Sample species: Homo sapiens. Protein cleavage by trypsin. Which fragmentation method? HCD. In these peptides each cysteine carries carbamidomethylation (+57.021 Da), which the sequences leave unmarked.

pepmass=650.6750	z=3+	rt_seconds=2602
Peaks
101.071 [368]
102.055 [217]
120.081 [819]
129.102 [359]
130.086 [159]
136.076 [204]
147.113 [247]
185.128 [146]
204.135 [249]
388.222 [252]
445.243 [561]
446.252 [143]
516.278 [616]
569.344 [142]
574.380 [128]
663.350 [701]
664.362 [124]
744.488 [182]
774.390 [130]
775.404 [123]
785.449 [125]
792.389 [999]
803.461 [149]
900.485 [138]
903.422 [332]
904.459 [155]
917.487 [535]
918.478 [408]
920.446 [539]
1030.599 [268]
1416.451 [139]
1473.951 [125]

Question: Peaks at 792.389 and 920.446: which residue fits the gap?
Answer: gap=128.057; residue=glutamine (Q); residue mass=128.059

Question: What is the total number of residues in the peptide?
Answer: It contains 17 residues.

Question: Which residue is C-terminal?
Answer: K, lysine.

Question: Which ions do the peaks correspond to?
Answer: y1 147.113, y2 204.135, y4 388.222, y5 445.243, y6 516.278, y7 663.350, y8 792.389, y9 920.446, b4 569.344, b7 917.487, y1-H2O 129.102, y1-NH3 130.086, y8-H2O 774.390, y9-NH3 903.422, imm Q 101.071, imm E 102.055, imm F 120.081

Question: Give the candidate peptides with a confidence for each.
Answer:
* [Acetyl]-KRELFSNLQEFAGPSGK - 98%

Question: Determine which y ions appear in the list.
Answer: y1, y2, y4, y5, y6, y7, y8 and y9.

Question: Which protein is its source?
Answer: Thiol S-methyltransferase TMT1A (TMT1A, Q9H8H3), residues 55 to 71.